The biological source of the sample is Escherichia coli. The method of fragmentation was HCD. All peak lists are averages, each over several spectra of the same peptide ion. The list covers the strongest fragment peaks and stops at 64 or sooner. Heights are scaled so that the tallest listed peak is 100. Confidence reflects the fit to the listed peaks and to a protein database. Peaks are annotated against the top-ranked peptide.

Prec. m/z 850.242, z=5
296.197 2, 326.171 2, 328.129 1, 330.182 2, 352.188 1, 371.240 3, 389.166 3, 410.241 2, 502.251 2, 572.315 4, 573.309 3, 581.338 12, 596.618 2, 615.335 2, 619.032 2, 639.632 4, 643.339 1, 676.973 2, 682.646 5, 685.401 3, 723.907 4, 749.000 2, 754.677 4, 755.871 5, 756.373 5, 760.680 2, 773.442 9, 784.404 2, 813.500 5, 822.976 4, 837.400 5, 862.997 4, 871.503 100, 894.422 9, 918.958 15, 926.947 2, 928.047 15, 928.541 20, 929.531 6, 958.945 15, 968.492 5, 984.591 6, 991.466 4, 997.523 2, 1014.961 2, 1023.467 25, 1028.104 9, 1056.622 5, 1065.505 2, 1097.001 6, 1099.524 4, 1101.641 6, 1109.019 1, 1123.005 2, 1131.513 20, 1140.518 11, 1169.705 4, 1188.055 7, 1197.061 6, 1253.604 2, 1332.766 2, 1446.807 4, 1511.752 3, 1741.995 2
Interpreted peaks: y3 = 371.240, y5 = 572.315, y6 = 685.401, y7 = 813.500, y9 = 1056.622, y10 = 1169.705, y11 = 1332.766, y12 = 1446.807, y12(2+) = 723.907, y13(2+) = 773.442, y14(2+) = 822.976, y15 = 1741.995, y15(2+) = 871.503, y15(3+) = 581.338, y16(2+) = 928.047, y16(3+) = 619.032, y17(2+) = 984.591, y18(2+) = 1028.104, y19(2+) = 1101.641, b7 = 784.404, b9 = 997.523, b14(2+) = 755.871, b15(2+) = 837.400, b16(2+) = 894.422, b16(3+) = 596.618, b17(2+) = 958.945, b17(3+) = 639.632, b18(2+) = 1023.467, b18(3+) = 682.646, b19(2+) = 1097.001, b20(2+) = 1140.518, b20(3+) = 760.680, b21(2+) = 1197.061, b22(2+) = 1253.604, y15-NH3(2+) = 862.997, b18-NH3(2+) = 1014.961, b20-H2O(2+) = 1131.513, b21-H2O(2+) = 1188.055, internal PVV = 296.197, internal PVVN = 410.241, internal PVVNY = 573.309, b14(2+) iso1 = 756.373, y16(2+) iso1 = 928.541
Peptide call: VM(+15.99)VTSHLGRPTEGEYNEEFSLLPVVNYLKDKLSNPVR
Est. probability: 0.99
Intensity explained: 85%; Bond coverage: 21 of 36; Protein: Phosphoglycerate kinase (pgk, P0A799); Protein's organism: Escherichia coli; Residues the ladder does not order: V1-L7, G8-R9, P10-E14, K29-D30, S33-N34, P35-R37